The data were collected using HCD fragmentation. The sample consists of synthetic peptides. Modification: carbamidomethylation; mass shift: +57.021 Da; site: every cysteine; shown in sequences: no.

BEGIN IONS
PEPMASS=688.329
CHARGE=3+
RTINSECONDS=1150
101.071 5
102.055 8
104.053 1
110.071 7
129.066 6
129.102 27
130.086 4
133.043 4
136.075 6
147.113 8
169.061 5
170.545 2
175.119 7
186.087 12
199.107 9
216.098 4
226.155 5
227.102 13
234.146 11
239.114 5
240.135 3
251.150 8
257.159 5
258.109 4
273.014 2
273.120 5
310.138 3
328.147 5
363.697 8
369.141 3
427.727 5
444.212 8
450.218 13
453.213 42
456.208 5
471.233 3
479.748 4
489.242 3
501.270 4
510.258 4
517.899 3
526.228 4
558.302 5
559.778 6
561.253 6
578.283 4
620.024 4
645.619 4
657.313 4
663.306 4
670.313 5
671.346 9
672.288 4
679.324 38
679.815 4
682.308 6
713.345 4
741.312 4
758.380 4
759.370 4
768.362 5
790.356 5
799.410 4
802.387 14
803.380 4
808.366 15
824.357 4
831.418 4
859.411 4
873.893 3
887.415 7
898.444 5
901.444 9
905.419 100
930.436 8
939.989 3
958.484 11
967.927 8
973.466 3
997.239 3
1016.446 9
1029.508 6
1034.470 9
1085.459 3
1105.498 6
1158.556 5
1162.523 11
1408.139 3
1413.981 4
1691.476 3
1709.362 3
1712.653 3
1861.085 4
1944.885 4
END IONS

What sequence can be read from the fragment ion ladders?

The precursor m/z of 688.329 at charge 3+ translates to a neutral mass of 2061.965 Da.

y series, read from the C-terminus, beginning at water plus a proton (19.018):
y1 147.113: +128.095 = K
y2 234.146: +87.033 = S
y4 450.218: +216.072 = a gap (could be D + T, or E + S, in either order)
y5 578.283: +128.065 = Q
y6 679.324: +101.041 = T
y7 808.366: +129.042 = E
y8 905.419: +97.053 = P
y9 1034.470: +129.051 = E
y10 1105.498: +71.028 = A
y11 1162.523: +57.025 = G
What is left from the last y ion to MH+: 900.45 = a stretch of undetermined residues

b ladder, read from the N-terminal end, beginning with a proton (1.007):
b2 186.087: +185.080 = a gap (could be A + N, or G + Q, in either order)
b3 273.120: +87.033 = S
b 671.346: +398.226 = a stretch of undetermined residues
b 802.387: +131.041 = M
b 901.444: +99.057 = V
b 958.484: +57.040 = G
b 1029.508: +71.024 = A
b 1158.556: +129.048 = E

What the steps support is (185.080 Da)S(398.226 Da)MVGAEPETQ(216.072 Da)SK; they leave the rest open.

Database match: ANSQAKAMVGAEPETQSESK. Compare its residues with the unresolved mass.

AN weighs 185.080, for the gap of 185.080.
QAKA weighs 398.228, for the gap of 398.226.
SE weighs 216.075, for the gap of 216.072.
Whole peptide: calculated 2061.964 Da, measured 2061.965.

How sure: 0.99
Interpreted peaks: y8 = 905.419 | y8^2+ = 453.213 | y6 = 679.324 | y1-H2O = 129.102 | y7 = 808.366 | b8 = 802.387 | y4 = 450.218 | internal-EP = 227.102 | b2 = 186.087 | y11 = 1162.523 | b10 = 958.484 | y2 = 234.146 | internal-EP-CO = 199.107 | b9 = 901.444 | y9 = 1034.470 | b7 = 671.346 | y9-H2O = 1016.446 | y8-H2O^2+ = 444.212 | y1 = 147.113 | immonium E = 102.055 | y18-H2O^2+ = 930.436 | y8-H2O = 887.415 | y10 = 1105.498 | y5-NH3 = 561.253 | b11 = 1029.508 | internal-GA = 129.066 | b12 = 1158.556 | internal-PETQ = 456.208 | internal-PET = 328.147 | b3 = 273.120 | immonium Q = 101.071 | y7-H2O = 790.356 | b2-NH3 = 169.061 | internal-SQ = 216.098 | internal-PETQSE = 672.288 | y5 = 578.283 | b10^2+ = 479.748 | internal-GAE = 258.109 | y1-NH3 = 130.086 | internal-PET-H2O = 310.138 | b10-NH3^2+ = 471.233 | immonium M = 104.053